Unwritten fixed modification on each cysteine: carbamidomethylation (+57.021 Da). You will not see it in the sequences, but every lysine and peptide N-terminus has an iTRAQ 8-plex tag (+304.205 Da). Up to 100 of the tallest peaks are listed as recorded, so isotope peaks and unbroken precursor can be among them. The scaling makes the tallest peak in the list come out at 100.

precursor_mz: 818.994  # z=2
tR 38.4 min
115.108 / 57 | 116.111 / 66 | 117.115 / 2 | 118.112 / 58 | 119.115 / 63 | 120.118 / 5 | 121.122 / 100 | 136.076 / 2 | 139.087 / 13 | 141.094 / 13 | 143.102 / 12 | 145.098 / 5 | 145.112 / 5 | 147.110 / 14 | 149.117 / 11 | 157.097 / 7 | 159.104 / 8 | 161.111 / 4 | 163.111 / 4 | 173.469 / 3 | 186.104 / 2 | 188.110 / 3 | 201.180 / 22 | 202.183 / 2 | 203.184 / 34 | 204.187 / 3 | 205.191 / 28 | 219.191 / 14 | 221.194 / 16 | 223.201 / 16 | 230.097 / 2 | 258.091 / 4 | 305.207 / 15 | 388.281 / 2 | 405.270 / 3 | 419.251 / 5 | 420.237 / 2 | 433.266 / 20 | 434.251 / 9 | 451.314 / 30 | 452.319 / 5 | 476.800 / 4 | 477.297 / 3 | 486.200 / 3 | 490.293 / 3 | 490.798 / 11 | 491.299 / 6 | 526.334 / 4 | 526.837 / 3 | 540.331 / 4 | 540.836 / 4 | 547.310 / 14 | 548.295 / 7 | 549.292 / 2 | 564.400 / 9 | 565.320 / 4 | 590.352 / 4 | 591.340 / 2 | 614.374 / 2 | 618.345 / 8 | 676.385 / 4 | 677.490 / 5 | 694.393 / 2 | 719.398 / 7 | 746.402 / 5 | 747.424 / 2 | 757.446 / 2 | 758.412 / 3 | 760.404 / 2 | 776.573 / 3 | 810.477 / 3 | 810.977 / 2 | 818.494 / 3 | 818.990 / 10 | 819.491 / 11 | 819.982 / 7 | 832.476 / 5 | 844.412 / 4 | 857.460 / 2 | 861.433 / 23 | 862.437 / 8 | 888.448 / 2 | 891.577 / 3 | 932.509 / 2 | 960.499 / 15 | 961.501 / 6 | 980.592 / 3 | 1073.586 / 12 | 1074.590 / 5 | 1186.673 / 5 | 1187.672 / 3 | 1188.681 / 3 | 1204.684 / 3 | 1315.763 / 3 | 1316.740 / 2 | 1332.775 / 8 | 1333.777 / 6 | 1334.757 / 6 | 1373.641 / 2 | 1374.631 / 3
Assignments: 121.122 is reporter, 116.111 is reporter, 119.115 is reporter, 118.112 is reporter, 115.108 is reporter, 451.314 is y1, 861.433 is b5, 433.266 is b1, 960.499 is b6, 547.310 is b2, 1073.586 is b7, 819.491 is parent++ isotope, 818.990 is parent++, 564.400 is y2, 862.437 is b5 isotope, 618.345 is b3, 961.501 is b6 isotope, 746.402 is b4, 1074.590 is b7 isotope, 120.118 is reporter, 1186.673 is b8, 677.490 is y3, 452.319 is y1 isotope, 844.412 is b5-NH3, 590.352 is a3, 1187.672 is b8 isotope, 405.270 is a1, 1188.681 is b8 2nd isotope, 891.577 is y5, 810.477 is parent-NH3++, 117.115 is reporter, 810.977 is parent-NH3++ isotope, 932.509 is a6
Proposed sequence: QNAQDVLLK (99%)
Explained intensity: 57% | Order not fixed by the main ion series: none

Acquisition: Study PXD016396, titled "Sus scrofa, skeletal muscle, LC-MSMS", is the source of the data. The sample comes from Sus scrofa domesticus. The sample: run type: fraction series; strain: Duroc x Landrace x Large White crossbred; material: longissimus dorsi skeletal muscle; multiplexed diets: control (1.31% lysine), lysine deficiency (0.83% lysine), lysine rescue, pooled reference; fraction: 12. The sample was digested using trypsin. The instrument in this experiment was Orbitrap Fusion; ions were fragmented by HCD.